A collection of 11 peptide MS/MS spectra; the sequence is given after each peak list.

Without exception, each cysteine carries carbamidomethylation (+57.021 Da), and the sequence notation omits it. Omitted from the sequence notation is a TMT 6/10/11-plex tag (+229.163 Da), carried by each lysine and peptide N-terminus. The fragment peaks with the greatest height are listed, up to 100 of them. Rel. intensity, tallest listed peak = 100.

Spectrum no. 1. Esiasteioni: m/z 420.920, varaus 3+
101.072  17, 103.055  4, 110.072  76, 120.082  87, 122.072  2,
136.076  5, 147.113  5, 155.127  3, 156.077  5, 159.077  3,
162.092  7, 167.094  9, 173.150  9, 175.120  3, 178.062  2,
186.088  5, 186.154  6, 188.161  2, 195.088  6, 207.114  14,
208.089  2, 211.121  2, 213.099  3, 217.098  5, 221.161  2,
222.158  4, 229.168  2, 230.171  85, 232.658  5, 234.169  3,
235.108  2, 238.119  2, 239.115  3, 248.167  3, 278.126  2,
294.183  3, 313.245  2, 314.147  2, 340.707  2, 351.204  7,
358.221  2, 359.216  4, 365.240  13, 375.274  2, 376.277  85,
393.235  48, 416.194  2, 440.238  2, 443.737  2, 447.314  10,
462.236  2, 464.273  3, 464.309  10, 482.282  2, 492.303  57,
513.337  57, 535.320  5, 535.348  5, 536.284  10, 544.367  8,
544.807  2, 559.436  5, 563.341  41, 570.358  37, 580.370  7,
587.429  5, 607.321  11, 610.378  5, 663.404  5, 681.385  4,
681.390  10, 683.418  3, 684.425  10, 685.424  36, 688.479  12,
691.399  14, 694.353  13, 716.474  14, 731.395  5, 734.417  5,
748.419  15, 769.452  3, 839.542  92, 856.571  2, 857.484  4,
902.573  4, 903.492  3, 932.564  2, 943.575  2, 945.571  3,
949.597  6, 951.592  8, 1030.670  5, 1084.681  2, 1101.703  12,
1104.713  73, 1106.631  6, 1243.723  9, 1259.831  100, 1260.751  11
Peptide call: YVAQGHK, probability 99%
Molecular formula: C52[13C]8H95N13[15N]2O14 | Theoretical neutral mass: 1259.7392 Da | Order not fixed by the main ion series: none
Ions assigned:
101.07,immonium Q
110.07,immonium H
136.08,immonium Y
230.17,cleaved tag
365.24,a1+
376.28,y1+
393.24,b1+
464.31,a2+
492.30,b2+
513.34,y2+
535.35,a3+
563.34,b3+
570.36,y3+
663.40,a4+
681.39,y4-NH3+
691.40,b4+
731.40,b5-NH3+
748.42,b5+
769.45,y5+
1260.75,precursor+

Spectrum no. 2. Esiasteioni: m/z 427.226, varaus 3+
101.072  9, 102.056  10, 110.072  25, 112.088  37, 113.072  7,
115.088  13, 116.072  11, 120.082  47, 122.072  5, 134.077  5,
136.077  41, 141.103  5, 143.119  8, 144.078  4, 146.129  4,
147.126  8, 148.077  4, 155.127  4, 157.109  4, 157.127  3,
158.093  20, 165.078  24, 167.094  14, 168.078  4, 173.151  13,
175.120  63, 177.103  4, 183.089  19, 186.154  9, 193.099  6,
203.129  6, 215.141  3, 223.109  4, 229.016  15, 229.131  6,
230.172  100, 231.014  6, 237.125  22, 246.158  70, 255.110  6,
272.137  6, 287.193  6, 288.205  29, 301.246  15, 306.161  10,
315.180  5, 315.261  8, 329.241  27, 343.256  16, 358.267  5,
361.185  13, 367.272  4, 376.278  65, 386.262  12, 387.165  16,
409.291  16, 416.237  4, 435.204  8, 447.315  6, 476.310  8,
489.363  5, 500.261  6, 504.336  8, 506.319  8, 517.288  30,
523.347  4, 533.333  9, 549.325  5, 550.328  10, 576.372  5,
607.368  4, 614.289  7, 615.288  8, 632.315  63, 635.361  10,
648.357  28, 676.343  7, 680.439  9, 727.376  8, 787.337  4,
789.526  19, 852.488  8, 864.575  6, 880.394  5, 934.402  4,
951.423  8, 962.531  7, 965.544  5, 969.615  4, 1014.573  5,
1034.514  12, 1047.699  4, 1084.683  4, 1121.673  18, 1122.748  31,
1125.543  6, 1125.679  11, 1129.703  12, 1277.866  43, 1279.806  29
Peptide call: VFGDDRDAR, probability 99%
Molecular formula: C51[13C]4H87N16[15N]O18 | Theoretical neutral mass: 1278.6520 Da | Source protein: Predicted RNA-binding protein containing KH domain (H16_A2449, Q0K8Y3) | Order not fixed by the main ion series: none
Ions assigned:
112.09,immonium R-NH3
120.08,immonium F
157.11,y1-H2O+
158.09,y1-NH3+
175.12,y1+
229.13,y2-NH3+
230.17,cleaved tag
246.16,y2+
301.25,a1+
329.24,b1+
361.19,y3+
387.17,int(DDR)
476.31,b2+
500.26,y4-NH3+
517.29,y4+
533.33,b3+
615.29,y5-NH3+
632.32,y5+
648.36,b4+
787.34,y7-NH3+
934.40,y8-NH3+
1034.51,b7+

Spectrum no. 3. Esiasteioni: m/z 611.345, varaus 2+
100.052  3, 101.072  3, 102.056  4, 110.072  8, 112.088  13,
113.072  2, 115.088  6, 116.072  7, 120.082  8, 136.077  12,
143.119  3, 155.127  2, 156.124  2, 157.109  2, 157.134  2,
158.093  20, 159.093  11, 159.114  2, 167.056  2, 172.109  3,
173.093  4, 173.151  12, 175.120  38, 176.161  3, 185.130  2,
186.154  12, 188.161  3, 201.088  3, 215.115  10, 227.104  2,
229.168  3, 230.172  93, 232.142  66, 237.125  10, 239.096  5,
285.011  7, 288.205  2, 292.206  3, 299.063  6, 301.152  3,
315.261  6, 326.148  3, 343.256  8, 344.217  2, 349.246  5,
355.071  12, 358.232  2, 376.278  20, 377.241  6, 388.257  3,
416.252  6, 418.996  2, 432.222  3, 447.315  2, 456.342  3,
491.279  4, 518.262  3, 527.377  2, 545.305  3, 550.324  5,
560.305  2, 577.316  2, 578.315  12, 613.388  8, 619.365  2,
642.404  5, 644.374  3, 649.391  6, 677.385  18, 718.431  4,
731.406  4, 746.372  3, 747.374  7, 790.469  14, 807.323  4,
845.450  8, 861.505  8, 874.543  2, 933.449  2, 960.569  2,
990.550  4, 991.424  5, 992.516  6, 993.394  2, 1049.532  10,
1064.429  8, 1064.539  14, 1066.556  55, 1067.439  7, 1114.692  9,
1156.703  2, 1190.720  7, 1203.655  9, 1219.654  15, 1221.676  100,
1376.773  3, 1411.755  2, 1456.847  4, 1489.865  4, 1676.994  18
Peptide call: FNSVLAEGR, probability 99%
Molecular formula: C51[13C]4H89N14[15N]O16 | Theoretical neutral mass: 1220.6716 Da | Source protein: Long-chain-fatty-acid--CoA ligase (fadD3, Q0K6K9) | Order not fixed by the main ion series: none
Ions assigned:
102.06,immonium E
112.09,immonium R-NH3
120.08,immonium F
157.11,y1-H2O+
158.09,y1-NH3+
175.12,y1+
215.12,y2-NH3+
230.17,cleaved tag
232.14,y2+
301.15,int(NSV)
349.25,a1+
377.24,b1+
432.22,y4+
491.28,b2+
545.31,y5+
550.32,a3+
560.31,b3-H2O+
578.32,b3+
644.37,y6+
649.39,a4+
677.39,b4+
731.41,y7+
790.47,b5+
845.45,y8+
861.51,b6+
990.55,b7+
1221.68,precursor+

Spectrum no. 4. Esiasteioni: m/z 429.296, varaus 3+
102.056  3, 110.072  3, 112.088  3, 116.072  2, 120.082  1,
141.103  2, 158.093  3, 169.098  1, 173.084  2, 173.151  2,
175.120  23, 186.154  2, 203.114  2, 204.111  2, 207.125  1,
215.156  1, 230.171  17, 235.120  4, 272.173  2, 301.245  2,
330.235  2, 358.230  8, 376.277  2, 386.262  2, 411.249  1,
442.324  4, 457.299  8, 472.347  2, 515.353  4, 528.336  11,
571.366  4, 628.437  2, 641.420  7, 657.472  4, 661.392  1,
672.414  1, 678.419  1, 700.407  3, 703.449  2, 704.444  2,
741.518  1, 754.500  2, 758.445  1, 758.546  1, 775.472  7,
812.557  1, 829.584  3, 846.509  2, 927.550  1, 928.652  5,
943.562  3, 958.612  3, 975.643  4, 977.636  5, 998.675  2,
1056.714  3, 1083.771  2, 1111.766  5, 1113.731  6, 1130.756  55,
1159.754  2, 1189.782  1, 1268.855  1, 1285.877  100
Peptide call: QVALIKR, probability 99%
Molecular formula: C53[13C]8H110N14[15N]2O13 | Theoretical neutral mass: 1284.8647 Da | Source protein: ABC transporter substrate-binding protein (H16_A1399, Q0KBT6) | Order not fixed by the main ion series: none
Ions assigned:
112.09,immonium R-NH3
158.09,y1-NH3+
175.12,y1+
230.17,cleaved tag
330.24,a1+
358.23,b1+
457.30,b2+
515.35,y2-NH3+
528.34,b3+
628.44,y3-NH3+
641.42,b4+
741.52,y4-NH3+
754.50,b5+
758.55,y4+
812.56,y5-NH3+
829.58,y5+
928.65,y6+
1083.77,a6+
1111.77,b6+
1285.88,precursor+

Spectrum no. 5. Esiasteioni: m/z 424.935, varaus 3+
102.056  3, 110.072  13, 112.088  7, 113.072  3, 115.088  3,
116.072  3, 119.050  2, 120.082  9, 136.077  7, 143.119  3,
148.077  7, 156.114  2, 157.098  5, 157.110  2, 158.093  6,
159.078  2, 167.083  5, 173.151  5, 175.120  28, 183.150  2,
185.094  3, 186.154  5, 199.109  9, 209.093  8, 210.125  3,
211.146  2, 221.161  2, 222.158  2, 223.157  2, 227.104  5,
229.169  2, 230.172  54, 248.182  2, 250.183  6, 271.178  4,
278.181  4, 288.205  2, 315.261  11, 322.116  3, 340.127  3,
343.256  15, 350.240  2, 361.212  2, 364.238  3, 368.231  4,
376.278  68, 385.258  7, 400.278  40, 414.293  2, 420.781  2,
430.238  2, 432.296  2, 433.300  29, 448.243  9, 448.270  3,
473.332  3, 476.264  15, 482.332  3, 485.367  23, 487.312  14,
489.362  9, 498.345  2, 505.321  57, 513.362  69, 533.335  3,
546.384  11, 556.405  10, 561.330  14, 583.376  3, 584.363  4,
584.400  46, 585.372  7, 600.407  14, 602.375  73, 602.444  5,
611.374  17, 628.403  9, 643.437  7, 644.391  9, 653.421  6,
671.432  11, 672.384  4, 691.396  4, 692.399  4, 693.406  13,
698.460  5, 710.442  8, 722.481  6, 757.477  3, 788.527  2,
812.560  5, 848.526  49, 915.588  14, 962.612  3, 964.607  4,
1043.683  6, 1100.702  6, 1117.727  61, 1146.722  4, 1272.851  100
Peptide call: IGLASPEK, probability 99%
Molecular formula: C52[13C]8H103N11[15N]2O16 | Theoretical neutral mass: 1271.7855 Da | Source protein: DNA-directed RNA polymerase subunit beta' (rpoC, Q0K607) | Order not fixed by the main ion series: none
Ions assigned:
102.06,immonium E
230.17,cleaved tag
315.26,a1+
343.26,b1+
376.28,y1+
400.28,b2+
485.37,a3+
487.31,y2-H2O+
505.32,y2+
513.36,b3+
556.41,a4+
584.36,y3-H2O+
584.40,b4+
602.38,y3+
643.44,a5+
653.42,b5-H2O+
671.43,b5+
672.38,y4-NH3+

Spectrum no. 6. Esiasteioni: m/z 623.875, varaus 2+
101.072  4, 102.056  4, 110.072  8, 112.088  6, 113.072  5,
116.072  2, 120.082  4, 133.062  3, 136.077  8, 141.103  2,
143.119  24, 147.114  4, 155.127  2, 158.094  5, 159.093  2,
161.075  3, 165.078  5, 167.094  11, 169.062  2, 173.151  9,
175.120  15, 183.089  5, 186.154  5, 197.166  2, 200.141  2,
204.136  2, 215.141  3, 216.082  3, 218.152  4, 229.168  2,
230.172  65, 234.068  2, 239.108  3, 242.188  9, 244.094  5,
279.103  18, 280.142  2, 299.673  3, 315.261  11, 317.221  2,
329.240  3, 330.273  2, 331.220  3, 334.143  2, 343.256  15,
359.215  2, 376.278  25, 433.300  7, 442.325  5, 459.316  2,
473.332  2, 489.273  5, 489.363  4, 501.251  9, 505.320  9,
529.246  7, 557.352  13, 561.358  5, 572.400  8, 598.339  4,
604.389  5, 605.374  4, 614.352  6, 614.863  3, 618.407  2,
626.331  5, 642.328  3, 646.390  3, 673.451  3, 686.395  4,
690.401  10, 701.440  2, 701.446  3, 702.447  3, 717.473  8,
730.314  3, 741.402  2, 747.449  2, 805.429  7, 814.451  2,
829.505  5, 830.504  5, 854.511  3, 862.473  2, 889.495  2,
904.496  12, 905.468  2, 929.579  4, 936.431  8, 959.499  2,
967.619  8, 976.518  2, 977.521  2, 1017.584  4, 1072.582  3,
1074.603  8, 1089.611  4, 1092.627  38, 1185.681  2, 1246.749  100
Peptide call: IVDEQGK, probability 99%
Molecular formula: C49[13C]8H97N11[15N]2O17 | Theoretical neutral mass: 1245.7334 Da | Source protein: MoaD/ThiS family protein (H16_B2249, Q0JYZ3) | Order not fixed by the main ion series: none
Ions assigned:
101.07,immonium Q
102.06,immonium E
230.17,cleaved tag
315.26,a1+
343.26,b1+
376.28,y1+
433.30,y2+
442.33,b2+
557.35,b3+
561.36,y3+
686.40,b4+
690.40,y4+
805.43,y5+
814.45,b5+
904.50,y6+
1246.75,precursor+

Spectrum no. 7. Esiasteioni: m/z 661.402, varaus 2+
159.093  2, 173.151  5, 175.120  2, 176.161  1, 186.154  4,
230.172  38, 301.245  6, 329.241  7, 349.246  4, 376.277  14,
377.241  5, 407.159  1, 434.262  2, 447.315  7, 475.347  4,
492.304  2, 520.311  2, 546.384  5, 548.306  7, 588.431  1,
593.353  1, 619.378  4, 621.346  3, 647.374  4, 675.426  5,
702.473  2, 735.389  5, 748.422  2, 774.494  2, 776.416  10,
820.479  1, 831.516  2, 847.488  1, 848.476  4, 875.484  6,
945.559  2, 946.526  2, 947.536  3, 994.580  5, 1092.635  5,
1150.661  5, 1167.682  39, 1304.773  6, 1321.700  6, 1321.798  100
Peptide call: FGNVEVAK, probability 90%
Molecular formula: C55[13C]8H102N12[15N]2O16 | Theoretical neutral mass: 1320.7807 Da | Source protein: Small ribosomal subunit protein uS7 (rpsG, Q0K610) | Order not fixed by the main ion series: none
Ions assigned:
230.17,cleaved tag
349.25,a1+
376.28,y1+
377.24,b1+
434.26,b2+
447.32,y2+
520.31,a3+
546.38,y3+
548.31,b3+
619.38,a4+
647.37,b4+
675.43,y4+
748.42,a5+
774.49,y5+
776.42,b5+
847.49,a6+
875.48,b6+
945.56,y7+
946.53,b7+
1321.80,precursor+

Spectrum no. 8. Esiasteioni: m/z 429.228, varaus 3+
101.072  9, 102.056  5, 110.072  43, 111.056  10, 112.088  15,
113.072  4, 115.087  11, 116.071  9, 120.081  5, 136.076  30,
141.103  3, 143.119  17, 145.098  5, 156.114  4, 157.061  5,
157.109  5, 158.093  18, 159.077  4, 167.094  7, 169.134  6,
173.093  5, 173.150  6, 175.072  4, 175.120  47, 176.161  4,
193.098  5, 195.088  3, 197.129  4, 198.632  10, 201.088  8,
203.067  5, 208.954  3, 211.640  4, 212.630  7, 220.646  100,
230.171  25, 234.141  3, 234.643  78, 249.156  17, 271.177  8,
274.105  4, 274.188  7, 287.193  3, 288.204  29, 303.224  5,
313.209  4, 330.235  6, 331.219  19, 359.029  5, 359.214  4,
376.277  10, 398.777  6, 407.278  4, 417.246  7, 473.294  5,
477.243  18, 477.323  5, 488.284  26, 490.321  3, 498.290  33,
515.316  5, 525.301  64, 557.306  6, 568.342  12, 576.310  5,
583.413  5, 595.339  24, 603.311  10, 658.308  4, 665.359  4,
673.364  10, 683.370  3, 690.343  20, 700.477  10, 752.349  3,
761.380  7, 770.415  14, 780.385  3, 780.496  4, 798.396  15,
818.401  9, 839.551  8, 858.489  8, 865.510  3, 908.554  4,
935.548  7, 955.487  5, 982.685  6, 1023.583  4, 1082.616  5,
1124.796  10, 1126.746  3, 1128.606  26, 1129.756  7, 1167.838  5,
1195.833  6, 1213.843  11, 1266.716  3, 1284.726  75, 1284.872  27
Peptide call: THGASDAELR, probability 99%
Molecular formula: C50[13C]4H89N16[15N]O19 | Theoretical neutral mass: 1284.6625 Da | Source protein: peptidylprolyl isomerase (H16_A1514, Q0KBH5) | Order not fixed by the main ion series: none
Ions assigned:
102.06,immonium E
110.07,immonium H
112.09,immonium R-NH3
157.11,y1-H2O+
158.09,y1-NH3+
175.12,y1+
230.17,cleaved tag
234.64,b2++
271.18,y2-NH3+
274.11,int(ASD)
288.20,y2+
303.22,a1+
331.22,b1+
417.25,y3+
488.28,y4+
525.30,b3+
603.31,y5+
665.36,b5-H2O+
683.37,b5+
690.34,y6+
761.38,y7+
780.39,b6-H2O+
798.40,b6+
818.40,y8+

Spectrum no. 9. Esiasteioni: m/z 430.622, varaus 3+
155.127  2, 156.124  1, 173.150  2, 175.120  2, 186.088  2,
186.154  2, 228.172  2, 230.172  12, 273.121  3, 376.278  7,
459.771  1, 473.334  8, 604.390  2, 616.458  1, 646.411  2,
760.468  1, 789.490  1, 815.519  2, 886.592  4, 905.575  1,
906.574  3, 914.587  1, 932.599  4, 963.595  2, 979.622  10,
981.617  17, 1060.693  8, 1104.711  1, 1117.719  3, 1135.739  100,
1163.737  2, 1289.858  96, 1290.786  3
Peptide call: GKGGGVK, probability 90%
Molecular formula: C49[13C]12H107N12[15N]3O14 | Theoretical neutral mass: 1288.8436 Da | Source protein: Succinate--CoA ligase [ADP-forming] subunit beta (sucC, Q0KE75) | Order not fixed by the main ion series: G1-K2
Ions assigned:
230.17,cleaved tag
376.28,y1+
616.46,a2+
646.41,y5+
815.52,b5+
886.59,a6+
914.59,b6+
1289.86,precursor+

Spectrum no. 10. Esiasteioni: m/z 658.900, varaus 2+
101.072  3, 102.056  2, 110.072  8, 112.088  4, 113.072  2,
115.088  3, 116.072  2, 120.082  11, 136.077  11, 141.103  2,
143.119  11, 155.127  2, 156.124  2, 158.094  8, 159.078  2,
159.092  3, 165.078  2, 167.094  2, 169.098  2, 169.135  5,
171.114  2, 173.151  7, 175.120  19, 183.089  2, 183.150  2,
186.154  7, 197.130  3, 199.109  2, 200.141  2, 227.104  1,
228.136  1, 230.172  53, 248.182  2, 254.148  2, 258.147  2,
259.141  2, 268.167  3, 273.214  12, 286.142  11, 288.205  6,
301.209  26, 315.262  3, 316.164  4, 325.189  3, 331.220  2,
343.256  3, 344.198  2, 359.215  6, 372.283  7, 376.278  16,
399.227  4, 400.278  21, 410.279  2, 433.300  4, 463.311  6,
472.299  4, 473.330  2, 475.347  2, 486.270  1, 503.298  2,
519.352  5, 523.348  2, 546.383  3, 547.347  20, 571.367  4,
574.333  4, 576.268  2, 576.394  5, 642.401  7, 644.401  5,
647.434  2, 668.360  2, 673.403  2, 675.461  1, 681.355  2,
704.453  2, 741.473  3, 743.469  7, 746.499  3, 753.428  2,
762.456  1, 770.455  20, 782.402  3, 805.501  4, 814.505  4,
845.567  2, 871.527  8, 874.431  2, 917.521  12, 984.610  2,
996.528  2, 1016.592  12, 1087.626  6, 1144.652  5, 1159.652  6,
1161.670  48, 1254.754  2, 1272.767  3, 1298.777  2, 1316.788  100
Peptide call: AVFPVAGLGTR, probability 99%
Molecular formula: C58[13C]4H102N15[15N]O15 | Theoretical neutral mass: 1315.7815 Da | Source protein: UTP--glucose-1-phosphate uridylyltransferase (galU, Q0K840) | Order not fixed by the main ion series: G9-T10
Ions assigned:
112.09,immonium R-NH3
120.08,immonium F
158.09,y1-NH3+
175.12,y1+
228.14,int(VAG)
230.17,cleaved tag
259.14,y2-NH3+
268.17,int(PVA)
273.21,a1+
301.21,b1+
316.16,y3-NH3+
325.19,int(PVAG)
344.20,int(VFP)
372.28,a2+
400.28,b2+
486.27,y5-NH3+
503.30,y5+
519.35,a3+
547.35,b3+
574.33,y6+
644.40,b4+
673.40,y7+
743.47,b5+
753.43,y8-NH3+
770.46,y8+
814.51,b6+
871.53,b7+
917.52,y9+
984.61,b8+
1016.59,y10+
1316.79,precursor+

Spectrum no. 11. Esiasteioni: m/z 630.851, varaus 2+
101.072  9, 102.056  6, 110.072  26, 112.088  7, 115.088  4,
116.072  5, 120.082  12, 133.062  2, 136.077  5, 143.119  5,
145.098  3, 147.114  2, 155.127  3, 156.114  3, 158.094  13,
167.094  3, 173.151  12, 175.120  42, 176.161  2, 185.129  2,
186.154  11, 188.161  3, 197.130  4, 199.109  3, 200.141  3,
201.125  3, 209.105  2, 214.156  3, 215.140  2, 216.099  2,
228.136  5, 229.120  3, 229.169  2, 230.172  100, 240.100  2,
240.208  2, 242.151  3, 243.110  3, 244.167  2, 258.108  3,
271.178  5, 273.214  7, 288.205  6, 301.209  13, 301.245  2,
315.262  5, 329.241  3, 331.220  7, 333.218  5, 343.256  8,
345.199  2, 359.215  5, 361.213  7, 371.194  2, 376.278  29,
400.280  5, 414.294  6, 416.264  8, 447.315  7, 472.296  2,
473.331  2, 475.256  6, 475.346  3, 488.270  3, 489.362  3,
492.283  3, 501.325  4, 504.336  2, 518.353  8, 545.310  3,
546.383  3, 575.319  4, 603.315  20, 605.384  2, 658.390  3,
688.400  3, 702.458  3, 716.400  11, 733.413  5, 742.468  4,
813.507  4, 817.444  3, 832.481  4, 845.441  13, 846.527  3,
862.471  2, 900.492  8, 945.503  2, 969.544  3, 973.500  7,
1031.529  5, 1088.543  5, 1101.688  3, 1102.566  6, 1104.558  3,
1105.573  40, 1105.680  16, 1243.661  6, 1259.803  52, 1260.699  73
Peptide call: MNQLEQLR, probability 99%
Molecular formula: C50[13C]4H94N15[15N]O16S | Theoretical neutral mass: 1259.6859 Da | Source protein: Transaldolase (tal, Q0K979) | Order not fixed by the main ion series: none
Ions assigned:
101.07,immonium Q
102.06,immonium E
112.09,immonium R-NH3
158.09,y1-NH3+
175.12,y1+
230.17,cleaved tag
271.18,y2-NH3+
288.21,y2+
333.22,a1+
361.21,b1+
416.26,y3+
475.26,b2+
545.31,y4+
575.32,a3+
603.32,b3+
658.39,y5+
688.40,a4+
716.40,b4+
817.44,a5+
845.44,b5+
900.49,y7+
945.50,a6+
973.50,b6+
1260.70,precursor+

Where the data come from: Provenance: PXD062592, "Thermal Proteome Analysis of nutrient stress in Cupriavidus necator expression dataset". In terms of species, the sample is from Cupriavidus necator H16. The proteins underwent trypsin digestion. Tandem mass spectra were obtained on Q Exactive. These are deconvoluted peaks, so an ion of higher charge, the precursor included, can appear at its 1+ m/z.